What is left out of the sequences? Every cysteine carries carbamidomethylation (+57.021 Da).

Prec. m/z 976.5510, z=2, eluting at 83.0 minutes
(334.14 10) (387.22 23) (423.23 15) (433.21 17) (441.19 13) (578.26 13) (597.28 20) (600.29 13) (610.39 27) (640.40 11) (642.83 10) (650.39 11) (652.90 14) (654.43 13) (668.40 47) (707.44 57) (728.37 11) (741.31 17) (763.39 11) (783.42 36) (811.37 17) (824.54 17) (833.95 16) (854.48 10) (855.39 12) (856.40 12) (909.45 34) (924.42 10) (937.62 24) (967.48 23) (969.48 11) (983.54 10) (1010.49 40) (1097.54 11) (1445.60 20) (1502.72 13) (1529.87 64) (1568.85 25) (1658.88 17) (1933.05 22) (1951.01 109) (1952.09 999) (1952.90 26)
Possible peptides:
- (-17.03)-QPLTPETQHLGILGPVLR: good
Modified residues: cyclisation to pyroglutamate on the N-terminus
Molecular formula: C89H146N24O25
Theoretical neutral mass: 1951.0891 Da
Bonds covered: 5 of 17
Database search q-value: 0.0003
Observed mass: 1951.087 Da
Peak assignments: 1952.09: precursor, 1529.87: y14, 783.42: b15 2+, 937.62: y9, 824.54: y8, 423.23: b4, 654.43: y6

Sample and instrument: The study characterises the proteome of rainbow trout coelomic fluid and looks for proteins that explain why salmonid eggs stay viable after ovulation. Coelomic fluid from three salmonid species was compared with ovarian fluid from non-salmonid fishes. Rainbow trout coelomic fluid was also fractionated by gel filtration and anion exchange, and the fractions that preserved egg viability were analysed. The sample was digested using trypsin. Instrument for these spectra: timsTOF Pro.